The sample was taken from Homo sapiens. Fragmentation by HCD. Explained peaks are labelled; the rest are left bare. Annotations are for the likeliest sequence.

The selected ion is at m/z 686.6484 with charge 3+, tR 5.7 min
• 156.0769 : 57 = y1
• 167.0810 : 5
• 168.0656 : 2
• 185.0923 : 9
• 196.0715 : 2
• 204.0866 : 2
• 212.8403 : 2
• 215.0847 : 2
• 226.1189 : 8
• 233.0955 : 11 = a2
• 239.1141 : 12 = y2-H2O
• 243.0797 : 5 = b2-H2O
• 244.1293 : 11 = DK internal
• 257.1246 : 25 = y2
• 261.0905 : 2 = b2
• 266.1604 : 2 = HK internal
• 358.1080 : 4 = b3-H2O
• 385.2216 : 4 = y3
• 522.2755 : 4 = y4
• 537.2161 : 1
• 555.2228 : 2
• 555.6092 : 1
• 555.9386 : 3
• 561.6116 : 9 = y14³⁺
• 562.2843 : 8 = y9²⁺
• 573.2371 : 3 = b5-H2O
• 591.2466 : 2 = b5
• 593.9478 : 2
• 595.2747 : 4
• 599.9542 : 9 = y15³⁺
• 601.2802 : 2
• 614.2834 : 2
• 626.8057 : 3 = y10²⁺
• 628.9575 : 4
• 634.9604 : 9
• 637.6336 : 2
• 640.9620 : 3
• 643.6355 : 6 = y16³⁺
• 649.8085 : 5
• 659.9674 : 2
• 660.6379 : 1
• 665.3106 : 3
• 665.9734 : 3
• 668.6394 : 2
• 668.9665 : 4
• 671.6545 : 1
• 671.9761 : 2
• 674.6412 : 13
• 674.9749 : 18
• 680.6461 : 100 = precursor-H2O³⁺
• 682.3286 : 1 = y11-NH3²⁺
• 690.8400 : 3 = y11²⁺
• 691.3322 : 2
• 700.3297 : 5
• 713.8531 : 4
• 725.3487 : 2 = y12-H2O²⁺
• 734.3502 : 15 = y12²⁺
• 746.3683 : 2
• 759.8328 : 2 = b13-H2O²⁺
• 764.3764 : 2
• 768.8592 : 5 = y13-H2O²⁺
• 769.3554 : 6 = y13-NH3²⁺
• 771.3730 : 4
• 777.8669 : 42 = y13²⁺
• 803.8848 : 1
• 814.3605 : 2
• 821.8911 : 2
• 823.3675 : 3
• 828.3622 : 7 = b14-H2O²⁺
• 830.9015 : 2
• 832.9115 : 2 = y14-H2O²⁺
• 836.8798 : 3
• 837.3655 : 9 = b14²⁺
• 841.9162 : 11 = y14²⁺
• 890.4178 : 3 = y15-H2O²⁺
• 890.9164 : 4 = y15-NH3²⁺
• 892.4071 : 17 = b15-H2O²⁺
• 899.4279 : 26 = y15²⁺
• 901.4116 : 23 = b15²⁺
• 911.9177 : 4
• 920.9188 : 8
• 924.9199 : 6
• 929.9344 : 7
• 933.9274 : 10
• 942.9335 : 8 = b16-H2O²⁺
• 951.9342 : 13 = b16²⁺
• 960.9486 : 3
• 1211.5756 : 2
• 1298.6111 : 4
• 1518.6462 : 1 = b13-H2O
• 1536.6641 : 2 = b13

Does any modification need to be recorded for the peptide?
None to report.

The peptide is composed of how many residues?
It has 17 residues.

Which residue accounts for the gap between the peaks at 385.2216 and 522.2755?
A residue mass of 137.0589, that of histidine (H), matches the observed gap of 137.0539.

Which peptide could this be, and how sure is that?
EMDKSSQETQRSEHKTH
Probability: 99%